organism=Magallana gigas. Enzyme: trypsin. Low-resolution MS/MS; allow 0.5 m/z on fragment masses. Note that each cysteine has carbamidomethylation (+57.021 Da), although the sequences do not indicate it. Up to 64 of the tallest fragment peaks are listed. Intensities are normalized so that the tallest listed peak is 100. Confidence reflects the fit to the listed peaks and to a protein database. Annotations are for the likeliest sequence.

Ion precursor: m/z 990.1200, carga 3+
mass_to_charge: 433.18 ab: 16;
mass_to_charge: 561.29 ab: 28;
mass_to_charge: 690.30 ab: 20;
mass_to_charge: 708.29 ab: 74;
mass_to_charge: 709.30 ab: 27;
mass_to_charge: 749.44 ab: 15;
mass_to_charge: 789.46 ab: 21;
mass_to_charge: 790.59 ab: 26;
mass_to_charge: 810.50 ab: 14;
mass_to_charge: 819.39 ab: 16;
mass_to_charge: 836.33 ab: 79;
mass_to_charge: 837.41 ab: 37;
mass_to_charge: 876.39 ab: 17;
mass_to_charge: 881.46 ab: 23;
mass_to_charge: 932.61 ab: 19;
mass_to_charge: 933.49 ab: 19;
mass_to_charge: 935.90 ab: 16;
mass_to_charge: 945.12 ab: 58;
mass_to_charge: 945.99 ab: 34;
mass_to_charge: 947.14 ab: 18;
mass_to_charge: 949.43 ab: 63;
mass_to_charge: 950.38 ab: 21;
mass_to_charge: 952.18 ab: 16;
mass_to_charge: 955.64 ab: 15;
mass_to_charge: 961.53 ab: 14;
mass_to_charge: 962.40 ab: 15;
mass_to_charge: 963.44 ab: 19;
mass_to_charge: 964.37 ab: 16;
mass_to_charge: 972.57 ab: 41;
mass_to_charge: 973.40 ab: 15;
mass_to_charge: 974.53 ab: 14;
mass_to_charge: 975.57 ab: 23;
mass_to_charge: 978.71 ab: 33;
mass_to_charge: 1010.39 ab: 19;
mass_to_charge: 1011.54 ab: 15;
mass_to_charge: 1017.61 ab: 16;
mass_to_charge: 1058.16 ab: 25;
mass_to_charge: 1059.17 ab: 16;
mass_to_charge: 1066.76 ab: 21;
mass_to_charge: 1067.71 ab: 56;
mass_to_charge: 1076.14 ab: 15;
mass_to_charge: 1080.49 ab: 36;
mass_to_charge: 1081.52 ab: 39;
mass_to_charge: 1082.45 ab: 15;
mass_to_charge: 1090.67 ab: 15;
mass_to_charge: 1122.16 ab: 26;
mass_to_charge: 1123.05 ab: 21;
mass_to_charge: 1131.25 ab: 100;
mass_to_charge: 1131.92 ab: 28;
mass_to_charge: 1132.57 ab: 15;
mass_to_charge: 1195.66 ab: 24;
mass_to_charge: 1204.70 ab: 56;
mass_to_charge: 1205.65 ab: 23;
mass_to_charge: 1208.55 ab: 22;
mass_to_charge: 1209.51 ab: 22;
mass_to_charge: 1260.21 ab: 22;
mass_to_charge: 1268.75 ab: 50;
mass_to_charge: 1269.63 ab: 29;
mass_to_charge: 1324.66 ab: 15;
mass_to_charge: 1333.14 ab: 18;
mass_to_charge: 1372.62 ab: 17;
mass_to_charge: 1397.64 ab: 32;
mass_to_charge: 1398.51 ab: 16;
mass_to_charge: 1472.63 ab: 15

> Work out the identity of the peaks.
433.18  y3
561.29  y4
708.29  y5
836.33  y6
949.43  y7
1080.49  y8
1208.55  y9
1472.63  y11
810.50  y12^2+
1090.67  y18^2+
789.46  b7
975.57  b9
945.12  b17^2+
1010.39  b18^2+
1131.25  b20^2+
1204.70  b21^2+
1268.75  b22^2+
1333.14  b23^2+
1397.64  b24^2+
690.30  y5-H2O
935.90  b17-H2O^2+
1058.16  b19-H2O^2+
1122.16  b20-H2O^2+
1195.66  b21-H2O^2+
709.30  y5 isotope
837.41  y6 isotope
950.38  y7 isotope

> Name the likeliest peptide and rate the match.
VPQDHVIGEEGMGFTYQMLQFQEER 0.99

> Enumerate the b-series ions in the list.
b7, b9, b17, b18, b20, b21, b22, b23 and b24.

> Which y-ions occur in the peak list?
y3, y4, y5, y6, y7, y8, y9, y11, y12 and y18.

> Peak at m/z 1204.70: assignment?
At m/z 1204.70 the ion is b21^2+, which denotes the first 21 residues (VPQDHVIGEEGMGFTYQMLQF), charge 2+.